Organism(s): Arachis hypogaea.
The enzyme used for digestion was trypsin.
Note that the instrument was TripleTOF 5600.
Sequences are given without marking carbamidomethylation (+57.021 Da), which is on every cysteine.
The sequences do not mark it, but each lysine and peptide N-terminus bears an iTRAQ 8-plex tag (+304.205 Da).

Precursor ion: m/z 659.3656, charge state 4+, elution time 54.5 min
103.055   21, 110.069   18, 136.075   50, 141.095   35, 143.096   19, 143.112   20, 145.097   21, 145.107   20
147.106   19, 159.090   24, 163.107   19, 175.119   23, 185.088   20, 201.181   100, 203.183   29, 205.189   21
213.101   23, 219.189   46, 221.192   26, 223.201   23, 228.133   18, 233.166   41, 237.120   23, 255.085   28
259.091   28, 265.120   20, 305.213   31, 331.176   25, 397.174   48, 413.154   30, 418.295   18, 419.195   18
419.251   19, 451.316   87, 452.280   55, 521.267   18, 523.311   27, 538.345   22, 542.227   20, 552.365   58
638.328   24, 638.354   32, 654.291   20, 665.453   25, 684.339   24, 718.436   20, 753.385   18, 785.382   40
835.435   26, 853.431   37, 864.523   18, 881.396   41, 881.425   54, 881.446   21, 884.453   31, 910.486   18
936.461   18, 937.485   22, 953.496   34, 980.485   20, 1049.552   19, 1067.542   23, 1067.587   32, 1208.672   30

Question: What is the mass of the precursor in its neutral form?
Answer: 2633.433 Da, from (m/z − 1.00728) × 4.

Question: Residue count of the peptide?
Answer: The peptide is 18 residues long.

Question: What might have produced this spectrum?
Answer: FADNTTLFLVPPSDFLTK
Estimated probability: 0.99

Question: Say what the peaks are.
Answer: 451.316: y1 +K | 552.365: y2 +T | 665.453: y3 +L | 1208.672: y8 | 452.280: b1 +F | 523.311: b2 +A | 638.354: b3 +D | 853.431: b5 +NT | 1067.587: b7 +TL | 835.435: b5-H2O | 936.461: b6-H2O | 1049.552: b7-H2O | 397.174: internal PPSD | 305.213: intact tag

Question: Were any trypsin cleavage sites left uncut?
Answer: None present.